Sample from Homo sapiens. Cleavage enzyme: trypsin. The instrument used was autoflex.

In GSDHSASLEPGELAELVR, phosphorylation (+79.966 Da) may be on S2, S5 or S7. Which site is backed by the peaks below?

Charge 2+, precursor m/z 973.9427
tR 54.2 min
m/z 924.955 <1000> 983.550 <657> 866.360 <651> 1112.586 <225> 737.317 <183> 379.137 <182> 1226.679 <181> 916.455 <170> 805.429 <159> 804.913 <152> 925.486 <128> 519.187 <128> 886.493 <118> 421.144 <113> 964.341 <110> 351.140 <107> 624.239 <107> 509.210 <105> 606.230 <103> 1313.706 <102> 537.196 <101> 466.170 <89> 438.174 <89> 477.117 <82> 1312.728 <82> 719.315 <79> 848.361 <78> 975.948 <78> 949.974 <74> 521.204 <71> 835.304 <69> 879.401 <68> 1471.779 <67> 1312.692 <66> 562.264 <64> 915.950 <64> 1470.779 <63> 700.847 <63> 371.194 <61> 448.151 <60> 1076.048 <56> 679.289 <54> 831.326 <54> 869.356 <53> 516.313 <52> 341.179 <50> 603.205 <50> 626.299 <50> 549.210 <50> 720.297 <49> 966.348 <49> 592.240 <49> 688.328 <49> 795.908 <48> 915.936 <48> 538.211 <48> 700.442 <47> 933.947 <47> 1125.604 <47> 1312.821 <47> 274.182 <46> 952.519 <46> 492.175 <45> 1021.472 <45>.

ion(s): b4+ at 477.117 and y14+ at 1470.779 | fits: S2 | does not fit: S5. ion(s): b4+ at 477.117, y12+ at 1312.728 and y14+ at 1470.779 | fits: S2 | does not fit: S7. The modification is placed on S2, which gives GS[Phospho]DHSASLEPGELAELVR.

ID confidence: 95%
Ion assignments: {"y2+": 274.182, "y4+": 516.313, "y6+": 700.442, "y8+": 886.493, "y9+": 983.550, "y10+": 1112.586, "y12+": 1312.728, "y14+": 1470.779, "b4+": 477.117, "b8+": 835.304, "b9+": 964.341, "b12++": 624.239, "y15-NH3++": 795.908, "b4-H3PO4+": 379.137, "b5-H3PO4+": 466.170, "b6-H3PO4+": 537.196, "b8-H3PO4+": 737.317, "b9-H3PO4+": 866.360, "precursor-H3PO4++": 924.955, "GELA internal": 371.194, "y14+ iso1": 1471.779}